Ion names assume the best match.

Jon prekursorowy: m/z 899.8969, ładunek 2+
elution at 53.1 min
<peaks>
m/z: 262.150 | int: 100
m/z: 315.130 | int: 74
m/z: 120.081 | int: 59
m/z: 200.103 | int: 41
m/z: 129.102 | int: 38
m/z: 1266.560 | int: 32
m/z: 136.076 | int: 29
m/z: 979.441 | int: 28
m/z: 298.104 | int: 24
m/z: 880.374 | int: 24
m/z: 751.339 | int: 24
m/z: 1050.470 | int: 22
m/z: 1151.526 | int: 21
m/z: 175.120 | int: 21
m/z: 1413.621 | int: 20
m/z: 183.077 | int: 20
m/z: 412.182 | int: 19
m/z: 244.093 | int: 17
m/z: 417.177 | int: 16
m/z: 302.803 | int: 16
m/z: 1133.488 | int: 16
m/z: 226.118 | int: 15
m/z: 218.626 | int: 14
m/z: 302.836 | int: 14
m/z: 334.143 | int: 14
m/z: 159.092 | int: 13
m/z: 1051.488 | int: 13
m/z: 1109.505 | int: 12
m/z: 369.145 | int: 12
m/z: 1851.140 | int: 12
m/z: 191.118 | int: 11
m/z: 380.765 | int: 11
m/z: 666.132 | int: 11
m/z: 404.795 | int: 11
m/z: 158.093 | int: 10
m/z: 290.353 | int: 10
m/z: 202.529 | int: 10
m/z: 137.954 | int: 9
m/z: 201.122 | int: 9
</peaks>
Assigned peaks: y1 +R at 175.12 | y2 +S at 262.15 | y6 at 751.34 | y7 +E at 880.37 | y8 +V at 979.44 | y9 +A at 1050.47 | y10 +T at 1151.53 | y11 +D at 1266.56 | y12 +F at 1413.62 | b2 +AQ at 200.10 | b3 +D at 315.13 | y1-NH3 at 158.09 | b2-NH3 at 183.08 | b3-NH3 at 298.10 | b4-NH3 at 369.15 | int(QD) at 244.09 | int(ETW) at 417.18 | immonium F at 120.08 | immonium W at 159.09
Candidate: AQDAFDTAVETWSDSR (0.99)
Modifications: none
Calculated monoisotopic mass: 1797.7806 Da
Precursor mass error: -0.7 ppm
Share of listed intensity explained: 66%
Cleavages seen: 11 of 15
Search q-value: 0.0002
Protein: Meiotic sister chromatid recombination protein 1 (ALT_1736, A0AAN4T7K6)
Observed mass: 1797.779 Da

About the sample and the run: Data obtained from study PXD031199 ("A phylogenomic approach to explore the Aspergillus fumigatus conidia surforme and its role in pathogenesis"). Sample conditions: material: conidial surface peptides (trypsin shaving); medium: potato dextrose agar. The proteins underwent trypsin digestion. Instrument = Q Exactive HF.